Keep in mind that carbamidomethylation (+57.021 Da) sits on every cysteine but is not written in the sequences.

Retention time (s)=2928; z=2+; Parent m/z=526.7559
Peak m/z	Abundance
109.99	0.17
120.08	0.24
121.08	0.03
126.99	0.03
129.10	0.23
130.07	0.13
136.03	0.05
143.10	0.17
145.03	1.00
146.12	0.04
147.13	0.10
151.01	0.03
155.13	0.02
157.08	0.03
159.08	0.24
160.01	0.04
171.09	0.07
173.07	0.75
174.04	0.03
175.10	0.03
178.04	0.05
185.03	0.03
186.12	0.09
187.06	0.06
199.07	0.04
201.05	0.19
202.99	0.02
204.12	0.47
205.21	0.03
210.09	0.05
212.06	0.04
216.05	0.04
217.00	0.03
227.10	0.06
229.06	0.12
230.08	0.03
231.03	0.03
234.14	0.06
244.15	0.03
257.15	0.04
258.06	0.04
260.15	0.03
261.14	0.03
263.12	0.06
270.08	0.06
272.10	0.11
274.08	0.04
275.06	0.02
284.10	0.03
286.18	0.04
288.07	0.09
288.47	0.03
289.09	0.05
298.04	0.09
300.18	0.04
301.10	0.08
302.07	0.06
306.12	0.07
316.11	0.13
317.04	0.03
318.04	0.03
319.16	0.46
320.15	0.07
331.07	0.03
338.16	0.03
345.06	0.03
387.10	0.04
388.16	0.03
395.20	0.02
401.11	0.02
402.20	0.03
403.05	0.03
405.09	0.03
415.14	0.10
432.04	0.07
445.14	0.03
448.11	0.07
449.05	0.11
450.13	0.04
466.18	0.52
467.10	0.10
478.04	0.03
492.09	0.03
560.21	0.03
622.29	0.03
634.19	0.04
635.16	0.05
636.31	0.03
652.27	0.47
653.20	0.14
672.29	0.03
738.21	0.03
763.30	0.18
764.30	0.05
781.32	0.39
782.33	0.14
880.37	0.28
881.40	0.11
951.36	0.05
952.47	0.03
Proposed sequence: TAVEWFDGK (99%)
Formula: C49H69N11O15
Error: -0.2 ppm
Intensity explained: 62%
Backbone bonds with an ion: 8 of 8
Order not fixed by the main ion series: none
Peak identities:
ion	m/z
imm(F)	120.08
y(1)-H2O	129.10
a(2)	145.03
y(1)	147.13
b(2)-H2O	155.13
imm(W)	159.08
b(2)	173.07
y(2)-H2O	186.12
y(2)	204.12
a(3)	244.15
b(3)	272.10
y(3)-H2O	301.10
y(3)	319.16
b(4)	401.11
y(4)	466.18
y(4) iso1	467.10
y(5)	652.27
y(5) iso1	653.20
y(6)-H2O	763.30
y(6)	781.32
y(6) iso1	782.33
y(7)	880.37
y(7) iso1	881.40
y(8)	951.36
y(8) iso1	952.47

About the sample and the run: Protein digestion was performed with trypsin. The experiment used HCD for fragmentation. Fragments were measured at unit resolution, so match them within 0.5 m/z.